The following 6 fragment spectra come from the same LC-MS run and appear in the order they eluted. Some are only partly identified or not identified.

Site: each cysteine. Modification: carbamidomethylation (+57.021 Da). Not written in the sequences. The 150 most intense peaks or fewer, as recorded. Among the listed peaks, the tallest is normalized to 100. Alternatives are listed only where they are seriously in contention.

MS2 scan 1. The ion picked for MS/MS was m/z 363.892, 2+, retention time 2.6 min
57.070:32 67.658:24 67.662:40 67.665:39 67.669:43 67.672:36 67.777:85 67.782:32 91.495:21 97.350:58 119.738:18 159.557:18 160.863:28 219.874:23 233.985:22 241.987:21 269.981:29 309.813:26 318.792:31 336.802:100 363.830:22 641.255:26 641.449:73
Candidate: not identified
Measured neutral mass: 725.769 Da

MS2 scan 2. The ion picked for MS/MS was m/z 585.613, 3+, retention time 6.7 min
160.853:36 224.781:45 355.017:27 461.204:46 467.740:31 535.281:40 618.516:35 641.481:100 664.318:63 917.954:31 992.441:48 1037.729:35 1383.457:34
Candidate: TAHVHTCGGAVETASTR
Reliability: strong
PTMs: only the fixed ones
Elemental formula: C70H115N25O26S
Measured neutral mass: 1753.817 Da
Assigned peaks: b9(2+) 461.204, y5 535.281, y6 664.318, b10 992.441

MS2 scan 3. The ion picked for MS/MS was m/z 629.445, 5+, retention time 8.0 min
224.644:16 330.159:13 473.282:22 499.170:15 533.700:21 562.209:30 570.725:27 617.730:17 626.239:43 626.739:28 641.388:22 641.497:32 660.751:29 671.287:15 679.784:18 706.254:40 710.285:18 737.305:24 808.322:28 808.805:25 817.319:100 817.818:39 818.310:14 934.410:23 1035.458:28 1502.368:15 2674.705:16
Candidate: GCSGHGHCVNGQCVCDEGHTGEDCGQLR
Reliability: strong
PTMs: only the fixed ones
Elemental formula: C118H183N45O47S5
Protein: Tenascin (TNC, A0A8I3NFV4)
Measured neutral mass: 3142.189 Da
Assigned peaks: y4 473.282, b5 499.170, b10(2+) 533.700, b11(2+) 562.209, b12-17(2+) 617.730, b12(2+) 626.239, b12(2+) isotope 626.739, y12(2+) 679.784, b13(2+) 706.254, y13(2+) 737.305, y14-17(2+) 808.805, y14(2+) 817.319, y14(2+) isotope 817.818, y8 934.410, y9 1035.458

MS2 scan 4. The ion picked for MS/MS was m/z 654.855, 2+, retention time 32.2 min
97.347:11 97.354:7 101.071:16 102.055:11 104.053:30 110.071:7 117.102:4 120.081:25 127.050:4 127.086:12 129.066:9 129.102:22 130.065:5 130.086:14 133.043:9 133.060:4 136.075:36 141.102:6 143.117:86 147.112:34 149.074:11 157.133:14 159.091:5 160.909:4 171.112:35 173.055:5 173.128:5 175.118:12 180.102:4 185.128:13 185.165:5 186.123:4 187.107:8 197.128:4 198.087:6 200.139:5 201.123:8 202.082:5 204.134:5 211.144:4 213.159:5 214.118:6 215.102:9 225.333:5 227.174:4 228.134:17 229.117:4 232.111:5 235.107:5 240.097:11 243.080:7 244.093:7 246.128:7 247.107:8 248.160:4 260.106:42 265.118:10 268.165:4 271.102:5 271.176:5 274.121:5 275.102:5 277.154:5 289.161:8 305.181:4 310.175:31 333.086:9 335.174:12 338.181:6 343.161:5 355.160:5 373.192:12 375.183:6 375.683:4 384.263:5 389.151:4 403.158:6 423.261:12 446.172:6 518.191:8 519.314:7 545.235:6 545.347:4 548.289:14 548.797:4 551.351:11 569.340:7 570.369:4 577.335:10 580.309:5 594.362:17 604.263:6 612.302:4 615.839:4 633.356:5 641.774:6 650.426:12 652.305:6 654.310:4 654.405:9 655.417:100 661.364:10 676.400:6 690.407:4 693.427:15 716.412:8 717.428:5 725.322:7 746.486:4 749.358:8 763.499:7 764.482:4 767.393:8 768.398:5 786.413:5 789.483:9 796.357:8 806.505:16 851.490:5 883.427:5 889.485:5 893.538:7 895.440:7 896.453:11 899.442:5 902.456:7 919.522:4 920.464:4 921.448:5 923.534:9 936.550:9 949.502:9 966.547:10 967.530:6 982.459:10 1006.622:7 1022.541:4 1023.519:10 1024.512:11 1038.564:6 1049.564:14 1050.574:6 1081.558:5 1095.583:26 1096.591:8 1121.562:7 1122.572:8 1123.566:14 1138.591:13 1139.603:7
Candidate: none found
Measured neutral mass: 1307.695 Da

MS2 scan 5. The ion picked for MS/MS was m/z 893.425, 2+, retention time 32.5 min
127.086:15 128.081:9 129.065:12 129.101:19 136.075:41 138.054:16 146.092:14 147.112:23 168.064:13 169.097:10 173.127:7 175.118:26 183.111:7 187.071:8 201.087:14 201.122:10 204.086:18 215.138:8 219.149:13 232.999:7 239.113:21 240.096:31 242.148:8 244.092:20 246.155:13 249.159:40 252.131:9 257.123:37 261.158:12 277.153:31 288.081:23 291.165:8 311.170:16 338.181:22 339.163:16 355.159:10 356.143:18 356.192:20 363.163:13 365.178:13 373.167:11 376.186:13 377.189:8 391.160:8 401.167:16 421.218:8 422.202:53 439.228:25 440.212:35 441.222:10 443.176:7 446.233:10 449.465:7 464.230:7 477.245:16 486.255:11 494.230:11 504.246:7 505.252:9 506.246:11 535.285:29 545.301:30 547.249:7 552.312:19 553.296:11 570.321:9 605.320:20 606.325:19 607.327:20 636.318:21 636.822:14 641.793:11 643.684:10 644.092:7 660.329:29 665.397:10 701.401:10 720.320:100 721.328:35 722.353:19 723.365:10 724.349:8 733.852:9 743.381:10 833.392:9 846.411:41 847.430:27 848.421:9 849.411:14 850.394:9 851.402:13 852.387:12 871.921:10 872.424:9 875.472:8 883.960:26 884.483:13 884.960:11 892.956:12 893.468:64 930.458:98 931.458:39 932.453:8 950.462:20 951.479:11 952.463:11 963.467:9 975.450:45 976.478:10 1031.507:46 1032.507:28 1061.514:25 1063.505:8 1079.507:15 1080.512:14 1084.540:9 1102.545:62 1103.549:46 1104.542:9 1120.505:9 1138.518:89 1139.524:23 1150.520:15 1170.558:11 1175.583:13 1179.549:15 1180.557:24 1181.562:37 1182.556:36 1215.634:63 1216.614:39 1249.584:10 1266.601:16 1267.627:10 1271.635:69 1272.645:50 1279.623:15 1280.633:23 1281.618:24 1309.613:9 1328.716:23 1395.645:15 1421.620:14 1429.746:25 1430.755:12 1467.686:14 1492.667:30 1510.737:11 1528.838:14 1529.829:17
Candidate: none found
Measured neutral mass: 1784.835 Da

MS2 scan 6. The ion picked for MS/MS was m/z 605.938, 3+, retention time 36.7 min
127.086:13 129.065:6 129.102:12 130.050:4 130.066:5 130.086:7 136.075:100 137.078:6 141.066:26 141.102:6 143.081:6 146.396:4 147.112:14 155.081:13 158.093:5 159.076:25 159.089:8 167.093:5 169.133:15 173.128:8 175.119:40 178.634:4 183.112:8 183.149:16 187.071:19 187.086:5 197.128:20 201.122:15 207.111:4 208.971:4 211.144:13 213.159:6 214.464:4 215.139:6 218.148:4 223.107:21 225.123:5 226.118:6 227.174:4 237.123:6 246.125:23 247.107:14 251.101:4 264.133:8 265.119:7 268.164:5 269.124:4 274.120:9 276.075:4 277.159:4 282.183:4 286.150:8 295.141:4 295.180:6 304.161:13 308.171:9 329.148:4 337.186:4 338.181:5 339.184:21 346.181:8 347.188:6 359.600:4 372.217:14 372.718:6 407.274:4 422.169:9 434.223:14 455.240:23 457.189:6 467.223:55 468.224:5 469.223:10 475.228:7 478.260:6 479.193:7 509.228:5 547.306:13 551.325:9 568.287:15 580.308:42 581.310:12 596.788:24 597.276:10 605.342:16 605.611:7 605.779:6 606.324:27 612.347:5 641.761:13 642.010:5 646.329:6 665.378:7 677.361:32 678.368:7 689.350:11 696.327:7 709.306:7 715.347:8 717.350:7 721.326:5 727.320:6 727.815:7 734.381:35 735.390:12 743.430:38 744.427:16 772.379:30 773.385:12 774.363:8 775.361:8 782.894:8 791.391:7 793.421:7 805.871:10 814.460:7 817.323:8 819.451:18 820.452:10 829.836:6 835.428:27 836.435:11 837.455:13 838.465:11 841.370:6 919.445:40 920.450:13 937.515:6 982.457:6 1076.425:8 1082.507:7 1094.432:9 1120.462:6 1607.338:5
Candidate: unidentified
Measured neutral mass: 1814.792 Da

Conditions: The origin of the sample is Canis lupus lupus. The sample: material: periodontal ligament stem cells. Protease: trypsin. Which instrument? Q Exactive.